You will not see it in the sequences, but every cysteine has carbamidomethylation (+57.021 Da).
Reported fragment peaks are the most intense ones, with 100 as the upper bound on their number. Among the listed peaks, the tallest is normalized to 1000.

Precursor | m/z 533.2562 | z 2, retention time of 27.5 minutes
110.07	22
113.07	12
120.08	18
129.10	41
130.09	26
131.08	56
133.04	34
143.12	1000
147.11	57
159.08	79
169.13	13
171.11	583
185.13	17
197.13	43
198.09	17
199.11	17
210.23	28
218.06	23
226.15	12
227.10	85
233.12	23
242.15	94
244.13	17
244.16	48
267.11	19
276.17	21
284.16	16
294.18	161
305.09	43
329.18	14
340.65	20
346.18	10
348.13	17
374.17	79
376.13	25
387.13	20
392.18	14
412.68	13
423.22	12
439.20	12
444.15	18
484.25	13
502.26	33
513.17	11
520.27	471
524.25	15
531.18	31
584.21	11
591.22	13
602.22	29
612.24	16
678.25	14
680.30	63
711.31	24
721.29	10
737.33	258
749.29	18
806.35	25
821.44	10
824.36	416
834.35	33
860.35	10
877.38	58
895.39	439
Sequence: GLASGCPEFK
Certainty: 99%
Not ruled out: none found
Calculated mass: 1064.4961 Da; Bonds covered: 8 of 9; Order not shown by the fragments: G1-L2
Peak annotations: {"120.08": "F immonium", "129.10": "y1-18", "130.09": "y1-17", "131.08": "int(AS-28)", "133.04": "C(cam) immonium", "143.12": "a2", "147.11": "y1", "159.08": "int(AS)", "171.11": "b2", "185.13": "int(LA)", "199.11": "int(PE-28)", "218.06": "int(GC)", "227.10": "int(PE)", "242.15": "b3", "276.17": "y2-18", "294.18": "y2", "305.09": "int(SGC)", "329.18": "b4", "340.65": "y5^2", "374.17": "int(PEF)", "376.13": "int(ASGC)", "387.13": "int(CPE)", "412.68": "y7^2", "423.22": "y3", "439.20": "y8-18^2", "444.15": "int(GCPE)", "502.26": "y4-18", "520.27": "y4", "524.25": "precursor-18^2", "680.30": "y5", "737.33": "y6", "806.35": "y7-18", "824.36": "y7", "877.38": "y8-18", "895.39": "y8"}

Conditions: The sample is from Actinia fragacea. Experimental condition: extract: SDT buffer protein extract, trypsin digest. Cleavage enzyme: trypsin. Instrument for these spectra: Q Exactive HF.